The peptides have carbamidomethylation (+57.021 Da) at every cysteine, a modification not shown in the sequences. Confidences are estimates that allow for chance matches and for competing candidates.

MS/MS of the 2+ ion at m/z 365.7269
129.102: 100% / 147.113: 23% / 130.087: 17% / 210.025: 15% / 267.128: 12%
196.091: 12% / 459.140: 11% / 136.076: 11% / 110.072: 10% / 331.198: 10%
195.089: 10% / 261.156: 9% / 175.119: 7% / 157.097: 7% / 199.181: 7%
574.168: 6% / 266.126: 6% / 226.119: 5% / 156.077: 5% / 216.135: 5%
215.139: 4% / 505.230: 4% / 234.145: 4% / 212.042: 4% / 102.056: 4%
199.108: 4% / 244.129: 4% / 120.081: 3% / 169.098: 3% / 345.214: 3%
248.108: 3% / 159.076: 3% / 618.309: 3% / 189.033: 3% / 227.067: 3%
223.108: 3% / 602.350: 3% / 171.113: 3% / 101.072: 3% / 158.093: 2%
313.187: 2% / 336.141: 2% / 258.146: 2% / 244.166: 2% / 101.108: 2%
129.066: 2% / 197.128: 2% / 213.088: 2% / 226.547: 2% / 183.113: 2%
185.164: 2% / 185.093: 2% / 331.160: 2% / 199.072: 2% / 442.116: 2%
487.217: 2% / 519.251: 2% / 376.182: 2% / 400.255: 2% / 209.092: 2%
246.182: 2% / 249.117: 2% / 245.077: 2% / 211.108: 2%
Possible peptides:
#1 KGLTPSK, 0.95
Mods: none
Elemental formula: C32H59N9O10
Precursor error: +1.0 ppm
Intensity explained: 43%
Bonds covered: 4 of 6
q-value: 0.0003
From protein: Small ribosomal subunit protein uS15 (RpS13, Q03334)
Location: 43-49
Species: Drosophila melanogaster
Observed mass: 729.439 Da
What each peak is: y1-18 at 129.102 | y1 at 147.113 | y1-17 at 130.087 | y3 at 331.198 | y2-18 at 216.135 | y2 at 234.145 | b2-17 at 169.098 | y6 at 602.350 | y3-18 at 313.187 | a1 at 101.108 | b4 at 400.255

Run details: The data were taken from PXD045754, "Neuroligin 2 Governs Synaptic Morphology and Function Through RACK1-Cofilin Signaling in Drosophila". Organism(s): Drosophila melanogaster. Sample conditions: extract: affinity pull-down. The digest was prepared with trypsin. Instrument used: Q Exactive. Fragmentation used: HCD.